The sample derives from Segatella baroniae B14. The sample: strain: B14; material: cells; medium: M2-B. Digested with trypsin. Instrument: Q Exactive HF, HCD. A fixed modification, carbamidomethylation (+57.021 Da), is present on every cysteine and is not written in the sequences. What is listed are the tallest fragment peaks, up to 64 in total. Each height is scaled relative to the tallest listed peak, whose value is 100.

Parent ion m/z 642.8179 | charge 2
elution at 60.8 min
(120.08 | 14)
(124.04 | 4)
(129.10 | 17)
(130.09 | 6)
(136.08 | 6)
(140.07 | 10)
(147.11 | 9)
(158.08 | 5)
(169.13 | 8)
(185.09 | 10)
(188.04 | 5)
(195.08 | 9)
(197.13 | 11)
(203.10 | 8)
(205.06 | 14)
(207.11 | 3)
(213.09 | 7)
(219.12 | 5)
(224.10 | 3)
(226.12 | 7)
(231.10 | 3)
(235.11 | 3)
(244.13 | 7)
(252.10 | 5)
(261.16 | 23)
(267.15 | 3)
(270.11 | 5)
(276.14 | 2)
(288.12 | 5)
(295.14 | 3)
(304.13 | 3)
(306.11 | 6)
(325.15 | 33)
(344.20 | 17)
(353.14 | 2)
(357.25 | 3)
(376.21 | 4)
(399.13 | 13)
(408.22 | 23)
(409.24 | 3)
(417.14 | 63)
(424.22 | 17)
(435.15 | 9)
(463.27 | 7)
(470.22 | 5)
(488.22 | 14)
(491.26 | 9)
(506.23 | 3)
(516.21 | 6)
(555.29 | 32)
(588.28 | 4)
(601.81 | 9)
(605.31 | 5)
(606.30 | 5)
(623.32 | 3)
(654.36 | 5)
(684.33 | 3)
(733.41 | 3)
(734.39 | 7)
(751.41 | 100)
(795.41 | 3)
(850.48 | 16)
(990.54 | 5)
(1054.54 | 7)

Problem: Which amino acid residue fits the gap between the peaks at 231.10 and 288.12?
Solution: They sit 57.02 apart, and that matches glycine (G) (residue mass 57.02).

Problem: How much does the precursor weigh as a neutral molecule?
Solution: Evaluating 2 × (m/z − 1.00728) gives 1283.621 Da.

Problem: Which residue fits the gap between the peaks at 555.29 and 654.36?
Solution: It works out to 99.07, which fits valine (V) (residue mass 99.07).

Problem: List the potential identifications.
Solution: ETGM[Oxidation]VPVFFNK - 0.99

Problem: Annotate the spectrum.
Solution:
751.41,y6+
417.14,b4-H2O+
555.29,y4+
408.22,y3+
261.16,y2+
129.10,y1-H2O+
344.20,internal-PVF
850.48,y7+
205.06,internal-GM[Oxidation]
120.08,imm F
197.13,internal-VP
147.11,y1+
491.26,internal-PVFF
435.15,b4+
169.13,internal-VP-CO
203.10,a2+
213.09,b2-H2O+
1054.54,y9+
244.13,y2-NH3+
734.39,y6-NH3+
516.21,b5-H2O+
306.11,internal-TGM[Oxidation]
130.09,y1-NH3+
288.12,b3+
990.54,y9-CH4SO+
654.36,y5+
605.31,internal-PVFFN
270.11,b3-H2O+
376.21,y6++
304.13,internal-GM[Oxidation]V
295.14,internal-FF
231.10,b2+
267.15,internal-FF-CO

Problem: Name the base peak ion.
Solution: The identity of the m/z 751.41 peak is y6+: the last 6 residues (PVFFNK), charge 1+.

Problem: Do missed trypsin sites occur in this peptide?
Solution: No site was missed.